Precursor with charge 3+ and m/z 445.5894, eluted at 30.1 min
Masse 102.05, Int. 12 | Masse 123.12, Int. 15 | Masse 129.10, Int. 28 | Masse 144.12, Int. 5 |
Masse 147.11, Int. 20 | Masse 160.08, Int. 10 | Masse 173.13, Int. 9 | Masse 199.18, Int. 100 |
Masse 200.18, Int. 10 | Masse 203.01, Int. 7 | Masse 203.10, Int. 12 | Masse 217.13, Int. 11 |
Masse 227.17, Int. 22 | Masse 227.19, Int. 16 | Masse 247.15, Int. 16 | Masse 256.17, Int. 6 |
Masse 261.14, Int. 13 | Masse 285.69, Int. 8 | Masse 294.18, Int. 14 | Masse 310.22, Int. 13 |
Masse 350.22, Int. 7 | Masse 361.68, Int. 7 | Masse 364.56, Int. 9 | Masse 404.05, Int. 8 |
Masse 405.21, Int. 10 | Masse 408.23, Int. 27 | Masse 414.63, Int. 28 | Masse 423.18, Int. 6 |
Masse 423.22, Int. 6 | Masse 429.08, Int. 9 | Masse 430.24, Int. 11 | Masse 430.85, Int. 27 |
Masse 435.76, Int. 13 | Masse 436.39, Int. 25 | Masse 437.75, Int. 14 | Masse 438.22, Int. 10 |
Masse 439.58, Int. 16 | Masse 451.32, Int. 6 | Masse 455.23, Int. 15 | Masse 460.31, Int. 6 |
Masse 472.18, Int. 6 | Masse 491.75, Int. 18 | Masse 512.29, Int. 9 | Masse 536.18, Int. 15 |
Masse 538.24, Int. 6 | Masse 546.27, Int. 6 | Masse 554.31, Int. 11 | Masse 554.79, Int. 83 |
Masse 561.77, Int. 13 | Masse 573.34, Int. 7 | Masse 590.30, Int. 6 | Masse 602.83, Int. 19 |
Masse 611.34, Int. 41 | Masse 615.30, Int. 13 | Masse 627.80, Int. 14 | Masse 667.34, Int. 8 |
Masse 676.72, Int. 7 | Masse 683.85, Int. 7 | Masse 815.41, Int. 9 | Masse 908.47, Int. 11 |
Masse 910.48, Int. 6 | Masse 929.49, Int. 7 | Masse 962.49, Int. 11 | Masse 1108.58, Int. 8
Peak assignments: 102.05 (imm(E)), 129.10 (y1-H2O), 147.11 (y1), 199.18 (a2), 227.17 (b2), 294.18 (y2), 405.21 (y3-H2O), 423.22 (y3), 439.58 (precursor-H2O(3+)), 512.29 (b9-H2O(2+)), 538.24 (y4), 554.79 (y9(2+)), 602.83 (y10-NH3(2+)), 611.34 (y10(2+)), 908.47 (y7), 1108.58 (y9)
Potential peptides:
  LLSLLEKDEFK (confident)
Molecular formula: C62H103N13O19
Theoretical neutral mass: 1333.7493 Da
Error: -2.2 ppm
Matched intensity: 43%
Bonds covered: 7 of 10
Protein: Sepiapterin reductase (SPR, P35270)
Precursor neutral mass: 1333.746 Da

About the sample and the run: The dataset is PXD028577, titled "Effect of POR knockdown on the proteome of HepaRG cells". Species of origin: Homo sapiens. Conditions of this sample: strain: HepaRG; material: differentiated HepaRG cells. Digestion protease: trypsin. Analysis was carried out on 6550 iFunnel Q-TOF LC/MS.